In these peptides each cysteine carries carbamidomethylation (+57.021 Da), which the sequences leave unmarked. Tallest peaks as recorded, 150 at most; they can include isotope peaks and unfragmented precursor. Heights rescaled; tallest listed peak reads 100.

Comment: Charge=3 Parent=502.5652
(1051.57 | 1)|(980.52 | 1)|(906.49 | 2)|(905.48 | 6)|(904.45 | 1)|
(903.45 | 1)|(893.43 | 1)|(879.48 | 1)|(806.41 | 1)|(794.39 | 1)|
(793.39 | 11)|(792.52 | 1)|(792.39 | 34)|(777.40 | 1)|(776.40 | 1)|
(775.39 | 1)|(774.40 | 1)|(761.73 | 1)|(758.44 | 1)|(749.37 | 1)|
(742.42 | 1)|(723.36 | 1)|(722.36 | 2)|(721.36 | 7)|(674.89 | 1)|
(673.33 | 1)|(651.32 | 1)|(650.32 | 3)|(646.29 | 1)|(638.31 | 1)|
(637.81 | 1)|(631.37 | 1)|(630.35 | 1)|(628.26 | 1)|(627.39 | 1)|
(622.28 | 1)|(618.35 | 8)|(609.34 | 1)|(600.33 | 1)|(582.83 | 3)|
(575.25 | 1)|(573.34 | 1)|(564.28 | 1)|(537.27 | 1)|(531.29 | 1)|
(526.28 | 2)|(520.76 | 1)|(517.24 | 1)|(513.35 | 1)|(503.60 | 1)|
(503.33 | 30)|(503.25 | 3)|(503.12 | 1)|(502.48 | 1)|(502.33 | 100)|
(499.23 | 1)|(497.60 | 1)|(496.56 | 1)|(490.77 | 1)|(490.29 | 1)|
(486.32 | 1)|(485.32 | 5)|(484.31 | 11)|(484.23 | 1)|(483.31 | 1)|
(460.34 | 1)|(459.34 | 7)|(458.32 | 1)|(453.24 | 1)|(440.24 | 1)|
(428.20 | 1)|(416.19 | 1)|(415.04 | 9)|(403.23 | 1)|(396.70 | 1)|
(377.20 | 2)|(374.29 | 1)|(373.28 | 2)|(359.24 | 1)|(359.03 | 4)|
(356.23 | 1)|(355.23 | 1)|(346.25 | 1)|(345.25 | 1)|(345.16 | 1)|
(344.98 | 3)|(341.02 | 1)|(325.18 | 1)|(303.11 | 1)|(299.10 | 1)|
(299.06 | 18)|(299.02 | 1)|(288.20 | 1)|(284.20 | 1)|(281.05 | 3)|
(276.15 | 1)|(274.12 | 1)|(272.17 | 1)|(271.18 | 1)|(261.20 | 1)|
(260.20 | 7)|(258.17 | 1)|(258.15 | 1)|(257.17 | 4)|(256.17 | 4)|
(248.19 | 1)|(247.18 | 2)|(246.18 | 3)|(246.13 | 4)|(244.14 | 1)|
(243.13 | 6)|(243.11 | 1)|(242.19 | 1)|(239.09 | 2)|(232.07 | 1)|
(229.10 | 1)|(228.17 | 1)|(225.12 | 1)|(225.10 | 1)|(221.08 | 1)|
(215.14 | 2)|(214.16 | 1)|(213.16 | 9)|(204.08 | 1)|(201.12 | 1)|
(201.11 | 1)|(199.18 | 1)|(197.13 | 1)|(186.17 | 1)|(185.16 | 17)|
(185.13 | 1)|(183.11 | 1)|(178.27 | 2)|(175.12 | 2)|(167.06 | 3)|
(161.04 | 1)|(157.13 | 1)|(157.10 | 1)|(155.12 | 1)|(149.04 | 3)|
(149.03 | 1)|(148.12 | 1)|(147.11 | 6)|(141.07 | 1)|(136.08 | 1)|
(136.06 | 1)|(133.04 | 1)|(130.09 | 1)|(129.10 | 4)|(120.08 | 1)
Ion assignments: 175.12 [y1], 403.23 [y3], 531.29 [y4], 630.35 [y5], 774.40 [y7], 903.45 [y8], 520.76 [y9++], 564.28 [y10++], 637.81 [y11++], 673.33 [y12++], 232.07 [b2], 133.04 [a1], 204.08 [a2], 496.56 [precursor-H2O+++], 120.08 [immonium F], 638.31 [y11++ isotope], 904.45 [y8 isotope]
Proposed peptide: CAFSHEGSVQLDR
ID confidence: fairly confident
Not ruled out: none close
Mods: only the fixed ones
Chemical formula: C62H96N20O22S
Calculated mass: 1504.6729 Da
Explained intensity: 3%
Bond coverage: 10 of 12
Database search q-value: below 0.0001
Precursor neutral mass: 1504.674 Da
Apparently also in the isolation window: VLAACLTEK, 2+, precursor 502.78. Ions: 147.11 [y1], 213.16 [b2], 276.15 [y2], 284.20 [b3], 355.23 [b4], 377.20 [y3], 490.29 [y4], 650.32 [y5], 721.36 [y6], 792.39 [y7], 905.48 [y8]

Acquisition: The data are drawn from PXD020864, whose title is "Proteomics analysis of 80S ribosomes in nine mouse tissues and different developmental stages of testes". The biological source of the sample is Mus musculus. Protein cleavage by trypsin. Instrument: Orbitrap Fusion Lumos; fragmentation: HCD.